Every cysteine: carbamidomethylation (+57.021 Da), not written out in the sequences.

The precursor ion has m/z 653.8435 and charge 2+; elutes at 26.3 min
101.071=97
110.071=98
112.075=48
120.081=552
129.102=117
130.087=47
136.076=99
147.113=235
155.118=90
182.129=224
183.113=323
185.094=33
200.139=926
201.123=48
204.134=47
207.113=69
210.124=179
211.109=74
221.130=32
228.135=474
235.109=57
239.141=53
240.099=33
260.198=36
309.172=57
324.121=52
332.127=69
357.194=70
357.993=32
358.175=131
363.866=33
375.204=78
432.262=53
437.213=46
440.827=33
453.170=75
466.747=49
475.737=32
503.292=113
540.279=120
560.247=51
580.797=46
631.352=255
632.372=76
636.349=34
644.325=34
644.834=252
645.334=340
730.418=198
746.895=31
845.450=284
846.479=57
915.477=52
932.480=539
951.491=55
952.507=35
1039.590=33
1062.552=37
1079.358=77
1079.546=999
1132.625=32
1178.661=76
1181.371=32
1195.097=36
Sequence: QVFSDVQAREK (confidence 99%)
Calculated monoisotopic mass: 1305.6677 Da
Share of listed intensity explained: 73%
Bonds covered: 8 of 10
Protein match: Dystrophin (DMD, P11532)
Residues whose order the peaks leave open: Q1-V2, R9-E10
Peak annotations: a1+ = 101.071; imm. F = 120.081; y1-H2O+ = 129.102; y1-NH3+ = 130.087; y1+ = 147.113; a2+ = 200.139; int. FS-CO = 207.113; b2-H2O+ = 210.124; b2-NH3+ = 211.109; b2+ = 228.135; int. FS = 235.109; b3-H2O+ = 357.194; b3-NH3+ = 358.175; b3+ = 375.204; y3+ = 432.262; y8++ = 466.747; y4+ = 503.292; y9++ = 540.279; b10++ = 580.797; y5+ = 631.352; p-H2O++ = 644.834; p-NH3++ = 645.334; y6+ = 730.418; y7+ = 845.450; y8+ = 932.480; y9+ = 1079.546

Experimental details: Sample species: Homo sapiens. The protease used was trypsin. Ions fragmented via HCD.